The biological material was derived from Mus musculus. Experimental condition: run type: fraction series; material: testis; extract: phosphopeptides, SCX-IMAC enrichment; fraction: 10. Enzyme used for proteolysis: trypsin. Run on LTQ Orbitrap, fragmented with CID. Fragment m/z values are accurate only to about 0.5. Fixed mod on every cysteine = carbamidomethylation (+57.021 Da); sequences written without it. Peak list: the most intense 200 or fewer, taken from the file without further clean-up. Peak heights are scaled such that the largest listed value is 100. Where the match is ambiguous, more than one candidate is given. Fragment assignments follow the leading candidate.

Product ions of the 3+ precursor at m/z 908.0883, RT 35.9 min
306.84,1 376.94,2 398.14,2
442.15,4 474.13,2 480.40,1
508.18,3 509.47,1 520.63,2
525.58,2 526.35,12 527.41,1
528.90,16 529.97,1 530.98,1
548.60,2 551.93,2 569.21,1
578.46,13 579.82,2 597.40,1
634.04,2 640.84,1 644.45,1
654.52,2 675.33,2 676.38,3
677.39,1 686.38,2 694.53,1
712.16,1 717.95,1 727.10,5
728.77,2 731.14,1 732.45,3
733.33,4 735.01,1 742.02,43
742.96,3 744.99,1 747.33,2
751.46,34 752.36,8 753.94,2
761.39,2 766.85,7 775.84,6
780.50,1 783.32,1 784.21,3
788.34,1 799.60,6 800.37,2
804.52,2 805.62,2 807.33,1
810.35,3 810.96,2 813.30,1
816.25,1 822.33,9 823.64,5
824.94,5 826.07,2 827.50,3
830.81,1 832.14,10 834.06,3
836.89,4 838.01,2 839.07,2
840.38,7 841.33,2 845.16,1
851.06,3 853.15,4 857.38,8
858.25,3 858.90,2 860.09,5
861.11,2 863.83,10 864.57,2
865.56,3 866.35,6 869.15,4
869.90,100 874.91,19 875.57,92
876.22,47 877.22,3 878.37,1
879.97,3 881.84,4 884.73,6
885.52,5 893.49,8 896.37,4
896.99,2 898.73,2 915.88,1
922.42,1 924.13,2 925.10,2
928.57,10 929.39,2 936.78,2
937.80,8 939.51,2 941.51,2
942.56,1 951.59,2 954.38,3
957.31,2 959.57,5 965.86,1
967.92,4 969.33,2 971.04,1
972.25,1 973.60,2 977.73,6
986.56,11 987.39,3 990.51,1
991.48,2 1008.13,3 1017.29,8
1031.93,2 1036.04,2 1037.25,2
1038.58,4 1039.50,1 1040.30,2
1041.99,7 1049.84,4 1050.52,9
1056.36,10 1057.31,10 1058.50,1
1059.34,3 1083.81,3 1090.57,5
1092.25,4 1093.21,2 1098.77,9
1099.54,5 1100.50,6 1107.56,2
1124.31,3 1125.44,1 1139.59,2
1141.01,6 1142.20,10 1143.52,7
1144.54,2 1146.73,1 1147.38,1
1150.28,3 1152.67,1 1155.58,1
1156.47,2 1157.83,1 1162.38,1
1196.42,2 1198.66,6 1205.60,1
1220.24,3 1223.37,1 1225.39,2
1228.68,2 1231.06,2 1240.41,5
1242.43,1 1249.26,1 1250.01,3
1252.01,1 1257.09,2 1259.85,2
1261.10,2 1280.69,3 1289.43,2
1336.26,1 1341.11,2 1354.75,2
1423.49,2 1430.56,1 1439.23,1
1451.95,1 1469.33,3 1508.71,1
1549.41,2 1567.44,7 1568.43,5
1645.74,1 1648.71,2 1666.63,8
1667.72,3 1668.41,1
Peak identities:
526.35,y(5)
751.46,y(8) +PGA
822.33,y(9) +A
959.57,y(10) +H
1056.36,y(11) +P
528.90,y(11)++
742.02,y(15)++
876.22,y(17)++ +ST[Phospho]
1141.01,y(22)++
1198.66,y(23)++ +D
442.15,b(4)
1059.34,b(10)
1240.41,b(11) +T[Phospho]
1567.44,b(14) +PTE
1666.63,b(15) +V
986.56,b(18)++ +PHA
869.90,y(25)-H2O+++
857.38,b(8)-H2O
954.38,b(9)-H2O
1142.20,b(11)-H3PO4
1049.84,b(21)-H3PO4++
578.46,y(12)++ or y(17)-H2O+++
1098.77,b(22)-H3PO4++ or b(21)++
875.57,p-H3PO4+++
527.41,y(5) isotope
752.36,y(8) isotope
1568.43,b(14) isotope
1667.72,b(15) isotope
Putative peptide: PNDDTFGKPST[Phospho]PTEVPHAPGAPPQGK (confidence 70%); PNDDTFGKPS[Phospho]TPTEVPHAPGAPPQGK (confidence 20%); PNDDT[Phospho]FGKPSTPTEVPHAPGAPPQGK (confidence 5%)
The doubt is over which residue is modified.
Measured neutral mass: 2721.243 Da